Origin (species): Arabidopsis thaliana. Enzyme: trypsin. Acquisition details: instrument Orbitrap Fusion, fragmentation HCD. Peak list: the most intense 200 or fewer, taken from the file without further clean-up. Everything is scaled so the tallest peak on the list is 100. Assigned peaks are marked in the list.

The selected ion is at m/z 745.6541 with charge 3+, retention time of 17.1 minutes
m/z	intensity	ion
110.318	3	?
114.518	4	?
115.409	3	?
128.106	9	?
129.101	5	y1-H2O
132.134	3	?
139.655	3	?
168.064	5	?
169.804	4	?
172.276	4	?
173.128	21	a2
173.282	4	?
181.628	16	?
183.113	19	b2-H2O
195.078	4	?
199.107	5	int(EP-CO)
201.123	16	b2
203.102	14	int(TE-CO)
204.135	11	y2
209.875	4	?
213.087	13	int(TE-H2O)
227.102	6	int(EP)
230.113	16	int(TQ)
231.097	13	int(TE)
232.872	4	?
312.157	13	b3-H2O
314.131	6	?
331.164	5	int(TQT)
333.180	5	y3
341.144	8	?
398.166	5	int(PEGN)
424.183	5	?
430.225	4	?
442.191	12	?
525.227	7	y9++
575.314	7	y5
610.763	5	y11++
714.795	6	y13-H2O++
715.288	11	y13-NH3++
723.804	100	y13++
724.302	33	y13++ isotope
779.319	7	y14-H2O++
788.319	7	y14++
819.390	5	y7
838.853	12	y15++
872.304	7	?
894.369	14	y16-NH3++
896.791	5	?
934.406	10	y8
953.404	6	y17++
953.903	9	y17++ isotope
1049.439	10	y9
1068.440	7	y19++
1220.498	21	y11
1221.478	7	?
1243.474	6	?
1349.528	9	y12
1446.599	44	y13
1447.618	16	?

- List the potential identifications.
  VTETQTEPEGNDDEDNKEGK
Estimated probability: 0.99

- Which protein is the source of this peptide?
  Probable zinc metalloprotease EGY2, chloroplastic (EGY2, Q9FFK3), residues 65 to 84 (shared; other genes: 3).

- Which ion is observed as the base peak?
  That peak, m/z 723.804, is y13++: the last 13 residues (PEGNDDEDNKEGK), charge 2+.

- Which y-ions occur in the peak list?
  y2, y3, y5, y7, y8, y9, y11, y12, y13, y14, y15, y17 and y19.